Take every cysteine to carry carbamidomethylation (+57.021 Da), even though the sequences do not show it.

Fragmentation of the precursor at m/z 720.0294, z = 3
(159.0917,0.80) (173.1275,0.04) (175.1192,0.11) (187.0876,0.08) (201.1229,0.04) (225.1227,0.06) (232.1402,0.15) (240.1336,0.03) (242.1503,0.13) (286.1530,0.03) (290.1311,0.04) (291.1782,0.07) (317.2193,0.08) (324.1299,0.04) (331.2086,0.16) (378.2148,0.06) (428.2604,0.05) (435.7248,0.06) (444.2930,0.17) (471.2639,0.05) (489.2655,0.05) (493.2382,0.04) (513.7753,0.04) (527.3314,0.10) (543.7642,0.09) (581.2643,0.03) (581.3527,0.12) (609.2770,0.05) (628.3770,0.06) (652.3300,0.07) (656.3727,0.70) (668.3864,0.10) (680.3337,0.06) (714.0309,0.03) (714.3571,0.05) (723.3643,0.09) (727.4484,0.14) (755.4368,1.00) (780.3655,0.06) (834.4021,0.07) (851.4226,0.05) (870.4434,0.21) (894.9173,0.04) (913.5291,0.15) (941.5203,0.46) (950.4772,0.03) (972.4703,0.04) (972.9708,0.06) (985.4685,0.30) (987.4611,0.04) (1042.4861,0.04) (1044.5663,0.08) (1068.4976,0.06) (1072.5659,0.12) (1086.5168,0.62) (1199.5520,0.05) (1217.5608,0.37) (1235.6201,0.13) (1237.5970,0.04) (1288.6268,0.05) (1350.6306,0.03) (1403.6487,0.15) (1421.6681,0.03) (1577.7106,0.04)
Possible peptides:
#1 RITGVEVWMTDDSSHLVGR, 0.99
Modifications: none
Chemical formula: C92H148N28O30S
Mass error: +1.2 ppm
Share of listed intensity explained: 82%
Organism: Dreissena polymorpha
Cleavage: one end was not made by the enzyme
Assignments: imm W at 159.0917 | y1+ at 175.1192 | y2+ at 232.1402 | VW internal at 286.1530 | y5++ at 291.1782 | y3+ at 331.2086 | y7++ at 378.2148 | b4+ at 428.2604 | y8++ at 435.7248 | y4+ at 444.2930 | b8++ at 471.2639 | y9++ at 493.2382 | b5+ at 527.3314 | y10++ at 543.7642 | y5+ at 581.3527 | y11++ at 609.2770 | a6+ at 628.3770 | b6+ at 656.3727 | y6+ at 668.3864 | prec-H2O+++ at 714.0309 | prec-NH3+++ at 714.3571 | a7+ at 727.4484 | b7+ at 755.4368 | b14-H2O++ at 780.3655 | y8+ at 870.4434 | a8+ at 913.5291 | b8+ at 941.5203 | y9+ at 985.4685 | a9+ at 1044.5663 | y10-H2O+ at 1068.4976 | b9+ at 1072.5659 | y10+ at 1086.5168 | y11-H2O+ at 1199.5520 | y11+ at 1217.5608 | b11+ at 1288.6268 | b12+ at 1403.6487 | b14+ at 1577.7106

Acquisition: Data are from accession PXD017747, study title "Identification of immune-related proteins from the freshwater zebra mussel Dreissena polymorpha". Origin (species): Dreissena polymorpha. Proteins were cut into peptides with trypsin. Spectrometer: Q Exactive HF.